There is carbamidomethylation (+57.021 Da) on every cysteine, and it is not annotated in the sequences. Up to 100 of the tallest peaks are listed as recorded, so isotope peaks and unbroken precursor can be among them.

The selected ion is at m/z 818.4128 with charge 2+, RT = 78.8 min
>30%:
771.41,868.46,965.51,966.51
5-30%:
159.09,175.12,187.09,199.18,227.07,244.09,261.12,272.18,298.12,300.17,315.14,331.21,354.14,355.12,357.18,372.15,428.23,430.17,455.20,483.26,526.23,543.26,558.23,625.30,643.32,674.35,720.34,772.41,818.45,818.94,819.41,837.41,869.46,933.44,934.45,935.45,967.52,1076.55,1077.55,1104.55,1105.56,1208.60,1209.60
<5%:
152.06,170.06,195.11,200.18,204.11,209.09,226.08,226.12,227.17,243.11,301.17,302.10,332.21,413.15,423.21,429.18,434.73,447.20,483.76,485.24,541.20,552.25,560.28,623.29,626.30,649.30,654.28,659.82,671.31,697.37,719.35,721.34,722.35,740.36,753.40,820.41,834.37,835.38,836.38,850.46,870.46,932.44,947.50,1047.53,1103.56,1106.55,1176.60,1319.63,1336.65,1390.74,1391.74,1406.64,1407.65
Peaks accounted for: 674.35: y6 | 771.41: y7 | 868.46: y8 | 434.73: y8²⁺ | 965.51: y9 | 483.26: y9²⁺ | 1208.60: y11 | 1336.65: y12 | 300.17: b2 | 428.23: b3 | 543.26: b4 | 671.31: b5 | 753.40: y7-H2O | 947.50: y9-H2O | 1076.55: y10-NH3 | 659.82: y12-H2O²⁺ | 526.23: b4-NH3 | 654.28: b5-NH3 | 272.18: a2 | 643.32: a5 | 195.11: int(PP) | 226.12: int(QP) | 244.09: int(QD) | 315.14: int(WQ) | 372.15: int(QDQ) | 423.21: int(PPPM) | 429.18: int(PMEA) | 430.17: int(WQD) | 455.20: int(PPME) | 552.25: int(PPPME) | 558.23: int(WQDQ) | 623.29: int(PPPMEA) | 625.30: int(PPMEAV) | 649.30: int(PPPPME) | 159.09: imm W | 301.17: b2 iso1 | 483.76: y9²⁺ iso1 | 626.30: int(PPMEAV) iso1 | 772.41: y7 iso1 | 869.46: y8 iso1 | 870.46: y8 iso2 | 966.51: y9 iso1 | 967.52: y9 iso2 | 1077.55: y10-NH3 iso1 | 1209.60: y11 iso1
Assignment: IWQDQPPPPMEAVK
Estimated confidence: 99%
Other possibilities: none found
Modifications: none; Molecular formula: C75H114N18O21S; Share of listed intensity explained: 67%; Bond coverage: 7 of 13; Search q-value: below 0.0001; Order not shown by the fragments: I1-W2, P9-K14

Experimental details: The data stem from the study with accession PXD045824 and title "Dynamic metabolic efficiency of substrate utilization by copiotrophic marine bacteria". Organisms in this study: Alteromonas macleodii and Ruegeria pomeroyi DSS-3. Experimental condition: strain: DSS-3; material: cells; medium: glucose + acetate. Protease: trypsin. Note that the instrument was Orbitrap Fusion.